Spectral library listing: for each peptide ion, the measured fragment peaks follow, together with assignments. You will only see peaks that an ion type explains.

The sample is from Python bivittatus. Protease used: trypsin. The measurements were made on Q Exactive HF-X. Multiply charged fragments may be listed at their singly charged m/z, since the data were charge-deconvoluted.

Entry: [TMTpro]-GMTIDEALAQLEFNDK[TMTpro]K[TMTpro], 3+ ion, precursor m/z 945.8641
245.077 7 int DE
305.214 19 whole tag
362.236 7 b1
451.320 29 y1
493.276 10 b2
594.324 14 b3
707.408 21 b4
822.435 35 b5
883.623 35 y2
951.477 34 b6
998.650 11 y3
1022.515 61 b7
1112.693 16 y4
1135.599 31 b8
1206.635 11 b9
1259.761 24 y5
1334.696 11 b10
1370.792 4 y6-H2O
1388.806 19 y6
1447.780 5 b11
1501.890 13 y7
1576.823 6 b12
1612.926 4 y8-NH3
1629.948 9 y8
1700.984 13 y9
1814.068 6 y10
1952.962 6 b15
2014.150 3 y12
2835.574 100 prec
Reliability: 99%